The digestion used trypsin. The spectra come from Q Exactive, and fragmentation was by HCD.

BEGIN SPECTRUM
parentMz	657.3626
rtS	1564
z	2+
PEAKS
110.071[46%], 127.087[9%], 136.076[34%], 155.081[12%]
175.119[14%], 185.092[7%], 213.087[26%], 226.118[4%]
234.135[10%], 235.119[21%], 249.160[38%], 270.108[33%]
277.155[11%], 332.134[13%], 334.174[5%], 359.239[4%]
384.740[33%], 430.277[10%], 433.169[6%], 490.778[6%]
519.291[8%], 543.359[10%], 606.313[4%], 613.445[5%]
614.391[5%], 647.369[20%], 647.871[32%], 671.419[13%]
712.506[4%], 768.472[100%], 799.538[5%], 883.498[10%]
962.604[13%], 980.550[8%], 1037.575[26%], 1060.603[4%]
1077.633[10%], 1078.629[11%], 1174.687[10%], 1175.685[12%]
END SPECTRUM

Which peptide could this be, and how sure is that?
LYGPDPGALAALR - firm, 99%

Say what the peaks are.
ion	m/z
internal-GP-CO	127.087
imm. Y	136.076
internal-GP	155.081
y(1)	175.119
internal-PD-CO	185.092
internal-PD	213.087
internal-PGA	226.118
a(2)	249.160
internal-GPD	270.108
b(2)	277.155
b(3)	334.174
y(3)	359.239
y(8)++	384.740
y(4)	430.277
internal-YGPD	433.169
y(10)++	490.778
y(11)++	519.291
y(5)	543.359
y(7)	671.419
y(8)	768.472
y(9)	883.498
y(10)	980.550
y(11)	1037.575

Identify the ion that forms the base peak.
m/z 768.472 is y(8): the last 8 residues (PGALAALR), charge 1+.